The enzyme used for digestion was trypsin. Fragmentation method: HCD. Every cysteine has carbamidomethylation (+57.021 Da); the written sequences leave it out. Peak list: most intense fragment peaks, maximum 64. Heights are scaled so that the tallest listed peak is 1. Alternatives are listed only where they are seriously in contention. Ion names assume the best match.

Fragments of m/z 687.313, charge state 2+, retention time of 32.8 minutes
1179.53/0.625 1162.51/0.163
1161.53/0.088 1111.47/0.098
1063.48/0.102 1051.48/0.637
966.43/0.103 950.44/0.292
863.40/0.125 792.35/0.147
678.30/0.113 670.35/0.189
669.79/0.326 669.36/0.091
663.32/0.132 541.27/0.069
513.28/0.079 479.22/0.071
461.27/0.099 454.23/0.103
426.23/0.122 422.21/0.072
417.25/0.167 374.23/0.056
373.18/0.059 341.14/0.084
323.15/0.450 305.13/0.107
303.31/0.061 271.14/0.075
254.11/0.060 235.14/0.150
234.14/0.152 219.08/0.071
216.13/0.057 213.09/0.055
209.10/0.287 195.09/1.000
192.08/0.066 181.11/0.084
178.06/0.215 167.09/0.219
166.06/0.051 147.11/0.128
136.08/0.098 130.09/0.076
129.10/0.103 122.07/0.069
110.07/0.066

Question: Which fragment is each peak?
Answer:
ion	m/z
y6+	663.32
y8+	863.40
y9+	950.44
y10+	1051.48
y11+	1179.53
b2+	195.09
b3+	323.15
y4-NH3+	373.18
y11-H2O+	1161.53
y11-NH3+	1162.51
b3-H2O+	305.13
a2+	167.09
imm(H)	110.07

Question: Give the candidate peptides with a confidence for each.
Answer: {"GHQTSAESWGTGR": 0.99}

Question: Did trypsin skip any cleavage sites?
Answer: It has none.